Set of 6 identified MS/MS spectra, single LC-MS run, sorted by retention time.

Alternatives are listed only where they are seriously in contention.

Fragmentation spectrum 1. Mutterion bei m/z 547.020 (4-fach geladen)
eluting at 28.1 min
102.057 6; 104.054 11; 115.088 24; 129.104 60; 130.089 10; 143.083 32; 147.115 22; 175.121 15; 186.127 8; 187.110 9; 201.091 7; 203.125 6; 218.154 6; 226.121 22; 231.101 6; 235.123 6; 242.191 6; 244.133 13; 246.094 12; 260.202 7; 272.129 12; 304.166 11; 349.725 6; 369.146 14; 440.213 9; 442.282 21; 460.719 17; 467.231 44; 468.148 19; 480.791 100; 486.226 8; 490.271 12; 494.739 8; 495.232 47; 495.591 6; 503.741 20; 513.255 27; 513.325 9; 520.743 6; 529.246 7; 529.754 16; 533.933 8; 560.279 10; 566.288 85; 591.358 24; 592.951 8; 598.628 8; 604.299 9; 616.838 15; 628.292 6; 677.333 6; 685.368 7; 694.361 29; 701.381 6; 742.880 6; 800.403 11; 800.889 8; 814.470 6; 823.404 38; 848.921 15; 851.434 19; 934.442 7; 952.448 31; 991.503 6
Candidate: GSVMNPN(deam)DHPHGGGEGKAPIGR
Conf.: highly likely, 85%
Competing matches: something else, less likely, 15%
Peak assignments: E immonium at 102.057 | M immonium at 104.054 | y1 at 175.121 | b3-H2O at 226.121 | b3 at 244.133 | y7 2+ at 349.725 | y4 at 442.282 | y15 3+ at 495.591 | y5 at 513.325 | y16 3+ at 533.933 | y17 3+ at 566.288 | y18 3+ at 604.299 | y13 2+ at 616.838 | y14 2+ at 685.368 | y15 2+ at 742.880 | y16 2+ at 800.403 | y17 2+ at 848.921

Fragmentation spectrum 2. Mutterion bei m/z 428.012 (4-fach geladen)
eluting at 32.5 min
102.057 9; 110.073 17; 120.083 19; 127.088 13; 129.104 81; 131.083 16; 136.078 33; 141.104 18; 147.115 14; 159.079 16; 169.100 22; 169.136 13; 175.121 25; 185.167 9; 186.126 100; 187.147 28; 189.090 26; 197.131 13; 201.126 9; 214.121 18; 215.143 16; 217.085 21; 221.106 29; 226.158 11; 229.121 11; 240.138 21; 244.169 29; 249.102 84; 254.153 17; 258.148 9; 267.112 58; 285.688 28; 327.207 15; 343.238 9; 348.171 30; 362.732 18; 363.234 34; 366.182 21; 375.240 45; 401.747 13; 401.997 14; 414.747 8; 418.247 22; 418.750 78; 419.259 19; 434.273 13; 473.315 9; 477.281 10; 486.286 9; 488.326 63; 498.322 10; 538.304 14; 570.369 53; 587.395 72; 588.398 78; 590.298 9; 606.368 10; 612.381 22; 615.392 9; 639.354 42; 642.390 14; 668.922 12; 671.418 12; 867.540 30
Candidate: NVGTIVEKPVTPTKPK selected as M+1
Conf.: almost certain, 99%
Competing matches: none
Peak assignments: E immonium at 102.057 | y1-H2O at 129.104 | y1 at 147.115 | a2 at 186.126 | b2 at 214.121 | y2-H2O at 226.158 | int. VGT-H2O at 240.138 | y2 at 244.169 | int. VGT at 258.148 | y5 2+ at 285.688 | y6-H2O 2+ at 327.207 | y8 2+ at 434.273 | y4 at 473.315 | y9 2+ at 498.322 | y5 at 570.369 | y11 2+ at 612.381 | y12 2+ at 668.922 | y6 at 671.418 | y8 at 867.540

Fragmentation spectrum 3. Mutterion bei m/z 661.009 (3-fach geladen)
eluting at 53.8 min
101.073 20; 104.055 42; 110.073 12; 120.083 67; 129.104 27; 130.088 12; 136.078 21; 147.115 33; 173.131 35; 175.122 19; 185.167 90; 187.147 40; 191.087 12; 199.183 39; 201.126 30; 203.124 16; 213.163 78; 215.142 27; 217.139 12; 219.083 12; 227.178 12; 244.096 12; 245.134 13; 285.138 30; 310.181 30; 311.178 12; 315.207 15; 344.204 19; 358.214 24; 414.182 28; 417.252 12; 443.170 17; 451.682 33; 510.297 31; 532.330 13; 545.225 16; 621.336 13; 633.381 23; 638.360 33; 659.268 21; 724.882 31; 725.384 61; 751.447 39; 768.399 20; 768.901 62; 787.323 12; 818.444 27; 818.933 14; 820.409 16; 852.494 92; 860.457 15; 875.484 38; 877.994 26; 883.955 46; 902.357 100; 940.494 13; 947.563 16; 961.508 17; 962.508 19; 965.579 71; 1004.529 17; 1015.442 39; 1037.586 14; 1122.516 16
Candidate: FHEMNQDILTLQSIYK selected as M+1
Conf.: almost certain, 99%
Competing matches: none
Peak assignments: Q immonium at 101.073 | M immonium at 104.055 | H immonium at 110.073 | F immonium at 120.083 | y1-H2O at 129.104 | y1-NH3 at 130.088 | Y immonium at 136.078 | y1 at 147.115 | int. SI-CO at 173.131 | int. LT-CO at 187.147 | int. IL-CO at 199.183 | int. SI at 201.126 | int. LT at 215.142 | int. IL at 227.178 | int. QD at 244.096 | b2 at 285.138 | y2 at 310.181 | b3 at 414.182 | b7-NH3 2+ at 443.170 | b7 2+ at 451.682 | y4 at 510.297 | b4 at 545.225 | y5-NH3 at 621.336 | y5 at 638.360 | b5 at 659.268 | y6 at 751.447 | b6 at 787.323 | y7 at 852.494 | b7 at 902.357 | y8-H2O at 947.563 | y8 at 965.579 | b8 at 1015.442

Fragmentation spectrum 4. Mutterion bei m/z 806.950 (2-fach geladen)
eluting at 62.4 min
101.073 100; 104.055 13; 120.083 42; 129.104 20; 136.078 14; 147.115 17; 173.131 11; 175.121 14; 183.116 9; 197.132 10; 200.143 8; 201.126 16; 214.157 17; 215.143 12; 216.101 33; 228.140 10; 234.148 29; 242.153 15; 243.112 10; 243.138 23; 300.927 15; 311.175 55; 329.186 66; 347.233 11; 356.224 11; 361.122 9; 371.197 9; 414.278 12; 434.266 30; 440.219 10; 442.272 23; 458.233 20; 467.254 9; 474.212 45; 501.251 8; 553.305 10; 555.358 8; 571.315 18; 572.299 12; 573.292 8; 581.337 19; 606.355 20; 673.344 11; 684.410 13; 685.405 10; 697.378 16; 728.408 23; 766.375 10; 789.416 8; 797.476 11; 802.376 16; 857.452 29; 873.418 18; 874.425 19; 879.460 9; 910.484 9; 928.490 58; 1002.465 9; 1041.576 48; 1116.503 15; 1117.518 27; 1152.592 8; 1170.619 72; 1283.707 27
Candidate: LSQIEIAEFFSISK selected as M+1
Conf.: almost certain, 99%
Competing matches: none
Peak assignments: Q immonium at 101.073 | F immonium at 120.083 | y1-H2O at 129.104 | y1 at 147.115 | a2 at 173.131 | b2-H2O at 183.116 | b2 at 201.126 | int. QI-CO at 214.157 | int. IE-CO at 215.143 | int. SQ at 216.101 | y2 at 234.148 | int. QI at 242.153 | int. IE at 243.138 | b3-H2O at 311.175 | b3 at 329.186 | y3 at 347.233 | int. IEI at 356.224 | int. QIE at 371.197 | a4 at 414.278 | y4 at 434.266 | b4 at 442.272 | int. SQIE at 458.233 | b5-H2O at 553.305 | b5 at 571.315 | y5 at 581.337 | y12-H2O 2+ at 697.378 | y6 at 728.408 | y7 at 857.452 | y8-H2O at 910.484 | y8 at 928.490 | y9 at 1041.576 | y10 at 1170.619 | y11 at 1283.707

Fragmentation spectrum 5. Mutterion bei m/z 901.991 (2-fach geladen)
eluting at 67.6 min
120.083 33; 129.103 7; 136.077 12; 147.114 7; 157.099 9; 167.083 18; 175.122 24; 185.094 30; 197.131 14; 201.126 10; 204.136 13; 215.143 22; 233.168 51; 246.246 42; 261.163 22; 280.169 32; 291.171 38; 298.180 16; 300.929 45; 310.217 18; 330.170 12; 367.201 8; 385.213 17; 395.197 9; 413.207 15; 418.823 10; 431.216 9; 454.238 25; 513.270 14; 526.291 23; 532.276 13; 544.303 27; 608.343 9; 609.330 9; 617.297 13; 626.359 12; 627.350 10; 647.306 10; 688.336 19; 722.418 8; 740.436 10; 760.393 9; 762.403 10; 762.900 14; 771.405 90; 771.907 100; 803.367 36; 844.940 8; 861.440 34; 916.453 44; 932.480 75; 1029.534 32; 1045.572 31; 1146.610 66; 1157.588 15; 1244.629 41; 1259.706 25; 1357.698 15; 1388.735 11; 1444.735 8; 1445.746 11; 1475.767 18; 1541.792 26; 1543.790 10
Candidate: LFPSLSQLLDAYYSGK selected as M+1
Conf.: almost certain, 99%
Competing matches: none
Peak assignments: F immonium at 120.083 | y1-H2O at 129.103 | Y immonium at 136.077 | y1 at 147.114 | y2 at 204.136 | a2 at 233.168 | b2 at 261.163 | int. PSL-H2O at 280.169 | y3 at 291.171 | int. PSL at 298.180 | int. PSLS at 385.213 | y4 at 454.238 | int. PSLSQ at 513.270 | y5 at 617.297 | int. PSLSQL at 626.359 | b6-H2O at 627.350 | y6 at 688.336 | y14-H2O 2+ at 762.403 | y14-NH3 2+ at 762.900 | y14 2+ at 771.405 | y14 2+ isotope at 771.907 | y7 at 803.367 | y15 2+ at 844.940 | y8 at 916.453 | y9 at 1029.534 | y10 at 1157.588 | y11 at 1244.629 | y12 at 1357.698 | y13 at 1444.735 | y13 isotope at 1445.746 | y14 at 1541.792

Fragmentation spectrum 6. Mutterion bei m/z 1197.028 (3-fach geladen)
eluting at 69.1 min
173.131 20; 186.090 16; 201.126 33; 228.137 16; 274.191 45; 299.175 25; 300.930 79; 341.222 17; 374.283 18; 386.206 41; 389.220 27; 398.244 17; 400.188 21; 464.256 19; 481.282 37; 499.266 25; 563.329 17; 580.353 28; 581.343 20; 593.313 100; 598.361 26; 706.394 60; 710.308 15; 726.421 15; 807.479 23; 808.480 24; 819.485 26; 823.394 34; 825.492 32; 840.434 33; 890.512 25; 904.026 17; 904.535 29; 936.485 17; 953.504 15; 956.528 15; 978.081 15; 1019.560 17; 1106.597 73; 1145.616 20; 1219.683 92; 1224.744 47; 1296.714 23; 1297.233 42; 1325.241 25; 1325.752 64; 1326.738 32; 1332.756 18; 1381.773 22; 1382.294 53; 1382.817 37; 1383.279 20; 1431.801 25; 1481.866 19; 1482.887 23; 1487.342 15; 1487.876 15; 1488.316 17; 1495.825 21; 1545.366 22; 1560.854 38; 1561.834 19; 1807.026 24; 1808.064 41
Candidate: SIGQIVQVIGPVVDVEFPLDGSLPDINNALIVKK selected as M+2
Conf.: highly likely, 90%
Competing matches: none
Peak assignments: a2 at 173.131 | b2 at 201.126 | int. IGQ at 299.175 | int. QIV at 341.222 | y3 at 374.283 | b4 at 386.206 | int. GQIV at 398.244 | b5-H2O at 481.282 | b6-H2O at 580.353 | b6-NH3 at 581.343 | b6 at 598.361 | b7 at 726.421 | b8-H2O at 807.479 | b8-H2O isotope at 808.480 | b8 at 825.492 | y17 2+ at 904.026 | y17 2+ isotope at 904.535 | y11 at 1224.744 | y24 2+ at 1296.714 | y25 2+ at 1325.241 | y25 2+ isotope at 1325.752 | y26 2+ at 1381.773 | y14 at 1481.866 | b15-NH3 at 1487.876 | y17 at 1807.026

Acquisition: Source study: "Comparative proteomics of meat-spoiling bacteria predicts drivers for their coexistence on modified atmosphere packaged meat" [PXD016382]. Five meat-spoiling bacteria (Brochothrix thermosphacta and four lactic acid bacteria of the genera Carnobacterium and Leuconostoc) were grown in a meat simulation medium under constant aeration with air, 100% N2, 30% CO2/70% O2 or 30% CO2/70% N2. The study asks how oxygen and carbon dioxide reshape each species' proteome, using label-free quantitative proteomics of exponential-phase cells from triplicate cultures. The digest was prepared with trypsin. MS2 spectra: HCD, acquired on Q Exactive HF-X.